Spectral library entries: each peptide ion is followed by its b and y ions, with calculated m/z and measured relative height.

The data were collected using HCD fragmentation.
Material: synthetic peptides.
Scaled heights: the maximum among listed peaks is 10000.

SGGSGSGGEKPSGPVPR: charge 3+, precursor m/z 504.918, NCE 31
"145.061","4456" [b2]|"175.119","259" [y1]|"202.082","2683" [b3]|
"234.650","274" [y4 2+]|"272.172","691" [y2]|"289.114","1132" [b4]|
"346.136","349" [b5]|"355.203","1580" [y7 2+]|"419.251","773" [y8 2+]|
"433.168","210" [b6]|"468.293","725" [y4]|"483.772","250" [y9 2+]|
"512.283","1201" [y10 2+]|"525.314","868" [y5]|"540.793","5952" [y11 2+]|
"584.309","4675" [y12 2+]|"612.346","844" [y6]|"612.820","10000" [y13 2+]|
"656.336","5488" [y14 2+]|"684.847","8467" [y15 2+]|"709.399","6172" [y7]|
"713.358","4226" [y16 2+]|"837.494","526" [y8]|"1023.558","226" [y10]

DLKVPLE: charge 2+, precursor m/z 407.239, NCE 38
"148.060","6895" [y1]|"229.118","668" [b2]|"261.145","1475" [y2]|
"357.213","2458" [b3]|"358.197","3562" [y3]|"456.282","10000" [b4]|
"553.334","1443" [b5]|"585.361","293" [y5]|"666.419","85" [b6]

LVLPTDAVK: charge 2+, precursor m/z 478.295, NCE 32
"147.113","632" [y1]|"213.160","7666" [b2]|"246.181","368" [y2]|
"315.676","2883" [y6 2+]|"317.218","786" [y3]|"326.244","317" [b3]|
"372.219","1007" [y7 2+]|"432.245","602" [y4]|"533.293","953" [y5]|
"630.346","10000" [y6]|"743.430","7549" [y7]|"842.498","880" [y8]